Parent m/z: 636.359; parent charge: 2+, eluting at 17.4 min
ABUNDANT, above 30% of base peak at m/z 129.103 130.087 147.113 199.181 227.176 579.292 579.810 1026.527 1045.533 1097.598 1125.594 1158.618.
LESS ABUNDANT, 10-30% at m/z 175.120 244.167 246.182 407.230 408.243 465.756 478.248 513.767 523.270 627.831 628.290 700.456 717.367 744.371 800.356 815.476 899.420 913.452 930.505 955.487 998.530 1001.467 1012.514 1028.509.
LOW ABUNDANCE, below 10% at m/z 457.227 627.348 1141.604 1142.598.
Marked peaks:
129.103  y(1)-H2O
130.087  y(1)-NH3
147.113  y(1)
199.181  a(2)
227.176  b(2)
246.182  y(2)
408.243  y(7)^2
457.227  b(4)
465.756  y(8)^2
478.248  b(8)^2
513.767  b(9)^2
523.270  y(9)^2
579.810  y(10)^2
627.348  p-H2O^2
700.456  y(6)
815.476  y(7)
930.505  y(8)
955.487  b(8)
998.530  a(9)
1026.527  b(9)
1028.509  y(9)-NH3
1045.533  y(9)
1097.598  a(10)
1125.594  b(10)
1158.618  y(10)
Candidate peptides:
- ILDDDRINAVK	good
Mods: none; Elemental formula: C54H94N16O19; Protein match: Heterodisulfide reductase subunit A (C3Y92_17700, A0A4P6I4P8); Location: 300-310; Precursor neutral mass: 1270.703 Da; Order not shown by the fragments: R6-N8

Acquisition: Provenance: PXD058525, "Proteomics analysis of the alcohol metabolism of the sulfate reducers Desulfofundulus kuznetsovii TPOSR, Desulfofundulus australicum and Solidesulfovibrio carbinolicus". Conditions of this sample: material: cells; genotype: wild type; treatment: electron donor: methanol; dose: 20 mM; medium: sulfate basal medium with cobalt and vitamin B12; time: mid-exponential phase. Proteolysis: trypsin. The mass spectrometer used was Orbitrap Exploris 480, with HCD as the fragmentation method.